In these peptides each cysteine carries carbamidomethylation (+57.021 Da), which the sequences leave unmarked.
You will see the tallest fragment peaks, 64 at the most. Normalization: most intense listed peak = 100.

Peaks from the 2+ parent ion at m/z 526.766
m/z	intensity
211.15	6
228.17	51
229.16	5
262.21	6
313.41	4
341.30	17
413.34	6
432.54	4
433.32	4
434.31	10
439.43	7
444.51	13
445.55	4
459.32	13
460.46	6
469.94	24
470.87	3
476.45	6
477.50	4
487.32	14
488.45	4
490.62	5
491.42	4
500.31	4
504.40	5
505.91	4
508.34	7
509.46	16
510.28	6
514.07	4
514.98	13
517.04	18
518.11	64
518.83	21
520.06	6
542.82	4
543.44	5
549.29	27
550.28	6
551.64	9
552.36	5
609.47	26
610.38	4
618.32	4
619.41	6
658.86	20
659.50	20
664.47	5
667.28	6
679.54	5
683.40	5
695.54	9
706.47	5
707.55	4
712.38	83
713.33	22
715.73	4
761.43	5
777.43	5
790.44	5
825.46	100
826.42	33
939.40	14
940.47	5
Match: INIYDGTEK [99%]
Modified residues: none
Molecular formula: C46H73N11O17
Monoisotopic mass: 1051.5186 Da
Matched intensity: 56%
Cleavages seen: 6 of 8
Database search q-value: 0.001
Neutral mass: 1051.517 Da
Order not fixed by the main ion series: G6-T7, E8-K9
Fragment ions:
211.15 b2-NH3
228.17 b2
341.30 b3
434.31 y4
487.32 b4-NH3
488.45 b4-NH3 M+1
504.40 b4
518.11 precursor-H2O 2+
549.29 y5
550.28 y5 M+1
619.41 b5
712.38 y6
713.33 y6 M+1
777.43 b7
825.46 y7
826.42 y7 M+1
939.40 y8
940.47 y8 M+1

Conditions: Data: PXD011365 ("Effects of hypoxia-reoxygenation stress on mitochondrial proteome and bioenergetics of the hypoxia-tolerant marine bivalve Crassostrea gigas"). The sample originates from Magallana gigas. Experimental condition: material: gill mitochondria; extract: phosphoprotein-enriched mitochondrial proteins. Proteins were proteolysed with trypsin. Fragment m/z values are accurate only to about 0.5.